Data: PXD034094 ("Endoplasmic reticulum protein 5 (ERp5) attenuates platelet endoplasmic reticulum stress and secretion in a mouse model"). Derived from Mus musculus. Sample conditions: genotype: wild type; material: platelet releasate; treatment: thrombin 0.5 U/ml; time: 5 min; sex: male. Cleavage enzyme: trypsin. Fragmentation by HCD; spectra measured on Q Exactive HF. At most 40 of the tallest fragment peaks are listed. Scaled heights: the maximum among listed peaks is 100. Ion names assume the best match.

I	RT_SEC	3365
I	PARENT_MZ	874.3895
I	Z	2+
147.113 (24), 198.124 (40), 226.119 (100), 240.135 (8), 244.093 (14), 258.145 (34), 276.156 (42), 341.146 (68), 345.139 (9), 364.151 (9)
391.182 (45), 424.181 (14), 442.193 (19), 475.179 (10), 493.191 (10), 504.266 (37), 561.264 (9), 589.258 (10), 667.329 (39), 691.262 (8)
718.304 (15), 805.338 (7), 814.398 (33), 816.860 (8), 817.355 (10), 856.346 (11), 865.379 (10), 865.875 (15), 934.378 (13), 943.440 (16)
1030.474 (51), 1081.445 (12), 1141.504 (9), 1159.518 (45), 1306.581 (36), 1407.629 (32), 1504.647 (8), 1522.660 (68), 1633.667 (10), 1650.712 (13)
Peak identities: y1 +K = 147.11, y2 +E = 276.16, y3 +D = 391.18, y4 +L = 504.27, y5 +Y = 667.33, y6 +F = 814.40, y7 +E = 943.44, y8 +S = 1030.47, y9 +E = 1159.52, y10 +F = 1306.58, y11 +T = 1407.63, y12 +D = 1522.66, y13 +Q = 1650.71, b2 +PQ = 226.12, b3 +D = 341.15, b4 +T = 442.19, b5 +F = 589.26, b6 +E = 718.30, b7 +S = 805.34, b8 +E = 934.38, b9 +F = 1081.45, y2-H2O = 258.15, y9-H2O = 1141.50, y12-H2O = 1504.65, y13-H2O 2+ = 816.86, y13-NH3 2+ = 817.36, b4-H2O = 424.18, a2 = 198.12, a5 = 561.26, precursor-H2O 2+ = 865.38, precursor-NH3 2+ = 865.88, internal-QD = 244.09, internal-QDT = 345.14, internal-DTF = 364.15, internal-DTFE = 493.19
Putative IDs:
* PQDTFESEFYLDEK, probability 99%
Modified residues: none
Formula: C79H110N16O29
Calculated monoisotopic mass: 1746.7625 Da
Matched intensity: 95%
Bonds covered: 13 of 13
Measured neutral mass: 1746.764 Da
Termini: one end was not made by the enzyme
Residues whose order the peaks leave open: none